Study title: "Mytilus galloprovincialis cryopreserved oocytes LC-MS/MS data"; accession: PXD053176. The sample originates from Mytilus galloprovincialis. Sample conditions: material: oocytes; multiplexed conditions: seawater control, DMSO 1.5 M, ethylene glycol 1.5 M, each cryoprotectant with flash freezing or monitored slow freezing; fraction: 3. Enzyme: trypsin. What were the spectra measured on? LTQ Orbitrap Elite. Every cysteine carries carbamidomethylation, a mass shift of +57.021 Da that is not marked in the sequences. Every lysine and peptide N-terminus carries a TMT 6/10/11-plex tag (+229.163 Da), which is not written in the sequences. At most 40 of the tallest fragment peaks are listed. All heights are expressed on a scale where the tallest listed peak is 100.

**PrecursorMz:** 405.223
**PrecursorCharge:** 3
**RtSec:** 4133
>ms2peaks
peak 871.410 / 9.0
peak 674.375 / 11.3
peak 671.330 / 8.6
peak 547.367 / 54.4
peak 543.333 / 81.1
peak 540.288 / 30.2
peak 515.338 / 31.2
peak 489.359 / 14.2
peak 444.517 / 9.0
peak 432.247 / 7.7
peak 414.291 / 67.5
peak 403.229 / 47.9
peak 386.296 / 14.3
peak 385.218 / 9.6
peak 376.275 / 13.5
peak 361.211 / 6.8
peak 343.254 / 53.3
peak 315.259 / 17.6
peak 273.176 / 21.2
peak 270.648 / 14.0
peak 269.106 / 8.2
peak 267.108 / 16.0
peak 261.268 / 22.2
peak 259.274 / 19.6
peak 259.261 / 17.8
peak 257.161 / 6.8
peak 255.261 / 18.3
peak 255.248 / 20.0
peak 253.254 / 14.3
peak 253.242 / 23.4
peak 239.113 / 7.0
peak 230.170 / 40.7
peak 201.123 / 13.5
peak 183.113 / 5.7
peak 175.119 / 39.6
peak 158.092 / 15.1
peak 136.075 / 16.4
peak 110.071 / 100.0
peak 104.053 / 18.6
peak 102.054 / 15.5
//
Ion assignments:
- 102.054: immonium E
- 104.053: immonium M
- 110.071: immonium H
- 158.092: y(1)-NH3+
- 175.119: y(1)+
- 230.170: cleaved tag
- 239.113: HE-CO internal
- 257.161: y(2)-NH3+
- 267.108: HE internal
- 269.106: MH internal
- 270.648: y(4)++
- 315.259: a(1)+
- 343.254: b(1)+
- 385.218: y(3)-H2O+
- 386.296: a(2)+
- 403.229: y(3)+
- 414.291: b(2)+
- 515.338: a(3)+
- 540.288: y(4)+
- 543.333: b(3)+
- 671.330: y(5)+
- 674.375: b(4)+
- 871.410: y(7)+
Assignment: LAEMHEVR (99%)
Molecular formula: C49[13C]4H89N14[15N]O15S
Share of listed intensity explained: 69%
Bond coverage: 6 of 7